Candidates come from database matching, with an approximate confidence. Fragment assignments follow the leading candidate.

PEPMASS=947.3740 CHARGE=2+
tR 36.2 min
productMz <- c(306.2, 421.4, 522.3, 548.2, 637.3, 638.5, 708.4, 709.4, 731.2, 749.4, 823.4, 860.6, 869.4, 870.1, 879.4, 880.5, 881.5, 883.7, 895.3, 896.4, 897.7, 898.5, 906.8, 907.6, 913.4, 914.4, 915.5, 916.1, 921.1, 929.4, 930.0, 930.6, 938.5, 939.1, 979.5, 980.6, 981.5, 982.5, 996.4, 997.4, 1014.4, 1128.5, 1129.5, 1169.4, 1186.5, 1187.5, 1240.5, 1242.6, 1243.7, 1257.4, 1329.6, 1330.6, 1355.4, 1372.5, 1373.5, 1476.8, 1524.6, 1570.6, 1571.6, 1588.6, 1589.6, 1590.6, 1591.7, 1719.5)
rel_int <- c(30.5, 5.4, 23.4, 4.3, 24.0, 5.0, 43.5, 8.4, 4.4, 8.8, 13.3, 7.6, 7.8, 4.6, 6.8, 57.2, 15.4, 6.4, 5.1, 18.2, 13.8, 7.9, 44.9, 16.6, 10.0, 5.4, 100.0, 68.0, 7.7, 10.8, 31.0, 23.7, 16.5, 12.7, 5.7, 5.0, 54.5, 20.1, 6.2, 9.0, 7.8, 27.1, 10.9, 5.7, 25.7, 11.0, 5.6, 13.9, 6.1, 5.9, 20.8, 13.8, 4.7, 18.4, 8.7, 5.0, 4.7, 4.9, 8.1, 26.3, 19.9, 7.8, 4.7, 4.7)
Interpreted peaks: 306.2: y2, 421.4: y3, 522.3: y4, 637.3: y5, 708.4: y6, 823.4: y7, 880.5: y8, 981.5: y9, 1128.5: y10, 1242.6: y11, 1329.6: y12, 869.4: y15^2, 913.4: b8, 1014.4: b9, 1186.5: b11, 1372.5: b13, 1588.6: b15, 548.2: b5-NH3, 749.4: b7-NH3, 895.3: b8-H2O, 896.4: b8-NH3, 996.4: b9-H2O, 997.4: b9-NH3, 1169.4: b11-NH3, 1240.5: b12-NH3, 1355.4: b13-NH3, 1570.6: b15-H2O, 1571.6: b15-NH3, 938.5: precursor-H2O^2, 638.5: y5 iso1, 709.4: y6 iso1, 881.5: y8 iso1, 914.4: b8 iso1, 982.5: y9 iso1, 1129.5: y10 iso1, 1187.5: b11 iso1, 1243.7: y11 iso1, 1330.6: y12 iso1, 1373.5: b13 iso1, 1589.6: b15 iso1
Candidate peptides:
#1 VGM(+15.99)NM(+15.99)SNFTGDADTDMR - 99%
Mods: oxidation on M3 and oxidation on M5 | Formula: C73H116N22O31S3 | Calculated mass: 1892.7339 Da | Precursor error: -0.2 ppm | Bonds covered: 12 of 16 | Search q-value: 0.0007

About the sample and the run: Derived from Bacteroides thetaiotaomicron. Bacteroides thetaiotaomicron strain 3731 was grown on seaweed-derived carrageenan or galactose as the sole carbon source, in triplicate. Soluble, secreted and membrane proteomes were enriched and analysed by LC-MS/MS to find proteins used in seaweed polysaccharide degradation. The proteins were cleaved with trypsin. Acquired on LTQ Orbitrap Classic with CID. Fragment tolerance: 0.5 m/z.